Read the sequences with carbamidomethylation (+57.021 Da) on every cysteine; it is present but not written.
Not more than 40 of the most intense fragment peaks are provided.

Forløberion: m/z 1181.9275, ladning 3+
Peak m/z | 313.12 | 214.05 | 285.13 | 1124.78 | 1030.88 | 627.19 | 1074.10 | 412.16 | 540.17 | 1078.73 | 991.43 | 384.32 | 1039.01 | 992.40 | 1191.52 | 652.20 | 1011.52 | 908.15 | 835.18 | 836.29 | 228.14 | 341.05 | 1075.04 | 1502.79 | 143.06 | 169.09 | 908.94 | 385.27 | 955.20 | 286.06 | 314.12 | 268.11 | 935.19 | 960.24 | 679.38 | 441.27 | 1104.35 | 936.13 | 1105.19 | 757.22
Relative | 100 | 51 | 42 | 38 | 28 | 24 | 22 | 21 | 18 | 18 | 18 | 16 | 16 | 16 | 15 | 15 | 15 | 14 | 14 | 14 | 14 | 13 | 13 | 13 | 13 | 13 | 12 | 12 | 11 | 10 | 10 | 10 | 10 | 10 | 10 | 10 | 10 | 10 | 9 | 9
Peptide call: AAAVVQSQGQLQDTSGSTGSSALHASLGVGSTSLGASR - 90%
PTMs: none
Theoretical neutral mass: 3542.7561 Da
Mass error: +1.3 ppm
Bond coverage: 12 of 37
Protein match: Ankyrin repeat and LEM domain-containing protein 2 homolog (Ankle2, Q8MQX9)
Location: 885-922
Taxon: Drosophila melanogaster
Residues whose order the peaks leave open: Q8-D13, G16-T18, G19-A25, S26-L27, G28-R38
Peak identities:
- b2+, 143.06
- b3+, 214.05
- a4+, 285.13
- b4+, 313.12
- b5+, 412.16
- b6+, 540.17
- b7+, 627.19
- y20++, 908.15
- y11+, 991.43
- y23++, 1030.88
- y24++, 1074.10
- y25++, 1124.78
- y13+, 1191.52
- y32++, 1502.79

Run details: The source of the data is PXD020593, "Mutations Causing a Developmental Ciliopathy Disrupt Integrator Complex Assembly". The study's record names Drosophila melanogaster and Homo sapiens. The digesting enzyme was trypsin. The mass spectrometer used for acquisition was Orbitrap Fusion. The fragment scans are low resolution (about ±0.5 m/z).